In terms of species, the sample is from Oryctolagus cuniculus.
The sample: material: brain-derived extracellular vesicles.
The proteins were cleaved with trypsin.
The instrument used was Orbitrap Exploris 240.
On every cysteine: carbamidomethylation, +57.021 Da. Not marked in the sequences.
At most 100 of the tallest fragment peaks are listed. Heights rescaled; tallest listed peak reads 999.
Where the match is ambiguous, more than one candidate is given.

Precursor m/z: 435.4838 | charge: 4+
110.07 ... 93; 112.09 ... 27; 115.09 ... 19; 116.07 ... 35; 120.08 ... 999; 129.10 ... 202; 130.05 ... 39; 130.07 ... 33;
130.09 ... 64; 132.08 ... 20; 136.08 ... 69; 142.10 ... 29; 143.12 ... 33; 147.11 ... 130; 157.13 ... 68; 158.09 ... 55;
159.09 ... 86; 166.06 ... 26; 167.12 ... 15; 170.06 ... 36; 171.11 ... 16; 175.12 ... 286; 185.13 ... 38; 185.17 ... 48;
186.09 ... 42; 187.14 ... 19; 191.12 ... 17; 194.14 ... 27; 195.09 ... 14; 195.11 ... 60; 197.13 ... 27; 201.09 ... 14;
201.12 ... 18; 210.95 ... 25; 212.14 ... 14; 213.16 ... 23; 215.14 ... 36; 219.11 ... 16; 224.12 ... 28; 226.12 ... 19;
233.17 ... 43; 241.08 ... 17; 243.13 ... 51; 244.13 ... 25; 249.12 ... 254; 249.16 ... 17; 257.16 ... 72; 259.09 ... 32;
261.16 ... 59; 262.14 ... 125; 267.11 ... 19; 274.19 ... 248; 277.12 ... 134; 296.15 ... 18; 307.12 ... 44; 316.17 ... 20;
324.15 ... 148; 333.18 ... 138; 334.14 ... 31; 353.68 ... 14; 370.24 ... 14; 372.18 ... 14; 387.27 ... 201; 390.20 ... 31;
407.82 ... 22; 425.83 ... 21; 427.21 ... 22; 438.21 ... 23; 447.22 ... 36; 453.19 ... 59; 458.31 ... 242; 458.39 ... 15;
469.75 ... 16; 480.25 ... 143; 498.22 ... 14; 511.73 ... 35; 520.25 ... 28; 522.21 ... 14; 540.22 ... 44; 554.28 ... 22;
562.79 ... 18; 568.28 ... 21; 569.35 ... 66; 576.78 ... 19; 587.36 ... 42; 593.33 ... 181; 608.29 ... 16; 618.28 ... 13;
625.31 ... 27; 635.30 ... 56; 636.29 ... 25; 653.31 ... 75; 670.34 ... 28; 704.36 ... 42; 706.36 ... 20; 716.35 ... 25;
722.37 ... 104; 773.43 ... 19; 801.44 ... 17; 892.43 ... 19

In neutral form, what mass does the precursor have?
The value is 1737.906 Da, the product of (m/z − 1.00728) and 4.

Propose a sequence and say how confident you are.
{"WHESIKEELEALVR": "99%"}

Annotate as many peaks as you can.
immonium H = 110.07, immonium R-NH3 = 112.09, y1-NH3 = 158.09, immonium W = 159.09, y1 = 175.12, y3 2+ = 194.14, y2-NH3 = 257.16, y2 = 274.19, a2 = 296.15, b2 = 324.15, y3-NH3 = 370.24, y3 = 387.27, b3 = 453.19, y4 = 458.31, b8-NH3 2+ = 511.73, b8 2+ = 520.25, b4-H2O = 522.21, b4 = 540.22, y5-H2O = 569.35, a5 = 625.31, b5-H2O = 635.30, b5 = 653.31, b7-H2O = 892.43